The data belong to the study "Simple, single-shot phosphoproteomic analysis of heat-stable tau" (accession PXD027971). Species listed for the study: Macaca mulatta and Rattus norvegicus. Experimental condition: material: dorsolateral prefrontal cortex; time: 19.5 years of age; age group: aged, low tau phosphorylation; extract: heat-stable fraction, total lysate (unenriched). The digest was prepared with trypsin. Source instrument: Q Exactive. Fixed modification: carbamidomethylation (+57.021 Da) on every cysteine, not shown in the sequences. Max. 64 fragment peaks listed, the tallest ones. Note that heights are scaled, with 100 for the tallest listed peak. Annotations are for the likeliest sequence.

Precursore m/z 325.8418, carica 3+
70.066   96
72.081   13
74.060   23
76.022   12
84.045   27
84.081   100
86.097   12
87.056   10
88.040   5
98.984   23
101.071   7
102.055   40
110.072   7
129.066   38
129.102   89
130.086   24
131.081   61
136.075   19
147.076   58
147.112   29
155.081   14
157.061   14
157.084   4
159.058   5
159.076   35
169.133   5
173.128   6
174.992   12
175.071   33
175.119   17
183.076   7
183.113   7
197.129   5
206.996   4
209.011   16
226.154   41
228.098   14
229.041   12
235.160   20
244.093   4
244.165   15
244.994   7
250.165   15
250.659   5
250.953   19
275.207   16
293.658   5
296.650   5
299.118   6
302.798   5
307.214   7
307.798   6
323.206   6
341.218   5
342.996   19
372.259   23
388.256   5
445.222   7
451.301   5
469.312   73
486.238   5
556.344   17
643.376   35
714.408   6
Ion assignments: imm(P) (70.066); y1^2 (74.060); imm(K-NH3) (84.081); y1-H2O (129.102); y1-NH3 (130.086); a2 (147.076); y1 (147.112); b2-H2O (157.061); b2 (175.071); y4^2 (235.160); b3-H2O (244.093); y2 (275.207); internal PPK (323.206); y3 (372.259); y4-H2O (451.301); y4 (469.312); y5 (556.344); y6 (643.376); y7 (714.408)
Plausible peptides:
1) SSSASSPPKK, probability 0.99
Chemical formula: C40H70N12O16 | Calculated mass: 974.5033 Da | Error: +0.3 ppm | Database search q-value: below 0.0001 | Precursor neutral mass: 974.504 Da | Order taken from the database: none